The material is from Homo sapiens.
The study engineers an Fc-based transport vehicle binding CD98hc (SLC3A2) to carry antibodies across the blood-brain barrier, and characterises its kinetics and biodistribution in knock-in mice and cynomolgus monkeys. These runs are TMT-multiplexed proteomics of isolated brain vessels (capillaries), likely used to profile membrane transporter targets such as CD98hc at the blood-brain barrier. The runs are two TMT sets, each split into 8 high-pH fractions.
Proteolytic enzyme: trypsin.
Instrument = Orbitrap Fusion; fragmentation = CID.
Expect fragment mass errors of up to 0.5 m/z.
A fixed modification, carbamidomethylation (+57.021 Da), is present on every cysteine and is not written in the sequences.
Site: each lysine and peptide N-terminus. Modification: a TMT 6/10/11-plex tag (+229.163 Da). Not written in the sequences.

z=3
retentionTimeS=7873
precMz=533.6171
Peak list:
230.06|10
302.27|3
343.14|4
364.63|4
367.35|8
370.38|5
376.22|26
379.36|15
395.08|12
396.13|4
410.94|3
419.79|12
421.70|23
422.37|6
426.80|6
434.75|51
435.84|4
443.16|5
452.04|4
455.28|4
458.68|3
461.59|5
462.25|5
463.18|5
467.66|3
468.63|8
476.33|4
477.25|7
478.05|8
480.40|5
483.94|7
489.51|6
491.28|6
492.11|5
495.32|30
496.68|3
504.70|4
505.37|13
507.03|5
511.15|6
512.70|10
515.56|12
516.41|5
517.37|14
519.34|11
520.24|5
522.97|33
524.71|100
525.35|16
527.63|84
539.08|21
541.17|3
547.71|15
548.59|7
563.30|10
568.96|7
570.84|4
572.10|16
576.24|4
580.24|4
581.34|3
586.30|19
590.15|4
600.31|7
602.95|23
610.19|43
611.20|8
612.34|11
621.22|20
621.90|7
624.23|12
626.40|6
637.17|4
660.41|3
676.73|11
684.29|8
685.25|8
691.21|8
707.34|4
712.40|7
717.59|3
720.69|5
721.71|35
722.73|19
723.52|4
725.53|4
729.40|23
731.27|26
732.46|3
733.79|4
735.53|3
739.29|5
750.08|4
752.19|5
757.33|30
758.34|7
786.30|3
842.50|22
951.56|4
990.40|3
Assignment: ELEQLFSQYGR
Chance of being right: 0.99
Modifications: only the fixed ones
Formula: C69[13C]4H112N17[15N]O22
Mass error: -0.5 ppm
Backbone bonds with an ion: 7 of 10
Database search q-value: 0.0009
Neutral mass: 1597.829 Da
Residues the ladder does not order: L2-Q4, G10-R11
Ion assignments:
parent-H2O+++: 527.63
y5: 610.19
y6: 757.33
b6++: 495.32
b5++: 421.70
b8++: 602.95
b4: 729.40
b5: 842.50
b7++: 539.08
y10++: 621.22
y6++: 379.36
y3: 395.08
y5 isotope: 611.20
b9++: 684.29
y6 isotope: 758.34